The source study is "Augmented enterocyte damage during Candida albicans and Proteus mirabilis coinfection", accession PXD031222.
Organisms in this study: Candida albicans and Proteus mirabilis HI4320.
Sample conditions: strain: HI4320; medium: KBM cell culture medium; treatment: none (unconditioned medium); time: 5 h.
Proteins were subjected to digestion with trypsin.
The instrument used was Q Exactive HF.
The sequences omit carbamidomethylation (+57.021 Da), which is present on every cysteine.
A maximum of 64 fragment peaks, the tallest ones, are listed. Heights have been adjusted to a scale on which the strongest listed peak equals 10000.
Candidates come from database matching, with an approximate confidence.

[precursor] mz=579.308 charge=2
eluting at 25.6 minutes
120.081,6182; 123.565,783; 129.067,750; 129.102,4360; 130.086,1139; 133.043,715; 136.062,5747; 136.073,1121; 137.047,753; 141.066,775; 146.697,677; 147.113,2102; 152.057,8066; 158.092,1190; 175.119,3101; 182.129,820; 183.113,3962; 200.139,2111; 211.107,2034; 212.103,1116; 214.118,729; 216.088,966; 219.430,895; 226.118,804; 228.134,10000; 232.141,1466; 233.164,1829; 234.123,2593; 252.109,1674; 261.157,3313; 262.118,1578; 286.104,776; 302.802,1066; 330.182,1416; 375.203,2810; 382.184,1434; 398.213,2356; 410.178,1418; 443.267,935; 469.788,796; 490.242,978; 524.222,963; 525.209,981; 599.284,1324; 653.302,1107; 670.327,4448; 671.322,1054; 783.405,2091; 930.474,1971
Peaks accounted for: 147.113 y1 +K; 261.157 y2 +N; 398.213 y3 +H; 599.284 y5 +SN; 670.327 y6 +A; 783.405 y7 +I; 930.474 y8 +F; 228.134 b2 +IN; 375.203 b3 +F; 129.102 y1-H2O; 130.086 y1-NH3; 653.302 y6-NH3; 211.107 b2-NH3; 200.139 a2; 234.123 internal NF-CO; 252.109 internal NH; 262.118 internal NF; 410.178 internal ASNH; 120.081 immonium F
Proposed peptide: INFIASNHNK
Match probability: 0.99
PTMs: none | Bond coverage: 7 of 9 | Observed mass: 1156.601 Da